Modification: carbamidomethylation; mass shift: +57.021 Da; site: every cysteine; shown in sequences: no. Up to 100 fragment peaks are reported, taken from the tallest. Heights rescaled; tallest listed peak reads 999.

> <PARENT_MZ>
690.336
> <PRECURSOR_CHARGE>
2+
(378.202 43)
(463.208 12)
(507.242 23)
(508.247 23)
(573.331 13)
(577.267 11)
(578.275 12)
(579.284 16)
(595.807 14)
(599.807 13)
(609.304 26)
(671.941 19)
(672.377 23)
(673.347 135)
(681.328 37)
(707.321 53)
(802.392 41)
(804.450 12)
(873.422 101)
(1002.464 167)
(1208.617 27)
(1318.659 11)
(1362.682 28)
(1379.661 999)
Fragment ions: {"378.202": "b2", "463.208": "y3", "507.242": "b3", "578.275": "b4", "673.347": "y5", "681.328": "prec-18^2+", "707.321": "b5", "802.392": "y6", "873.422": "y7", "1002.464": "y8", "1379.661": "prec"}
Candidate: YK(+86.04)EAEPLCQR
Assignment confidence: probable
Backbone bonds with an ion: 5 of 9 | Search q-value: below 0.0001 | Order not fixed by the main ion series: Y1-K2, P6-L7, C8-R10

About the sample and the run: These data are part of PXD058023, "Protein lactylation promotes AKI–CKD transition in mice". In terms of species, the sample is from Mus musculus. The protein sample was treated with trypsin for digestion. The experiment used timsTOF Pro as its mass spectrometer. Note that fragments of known charge are reported as if singly charged.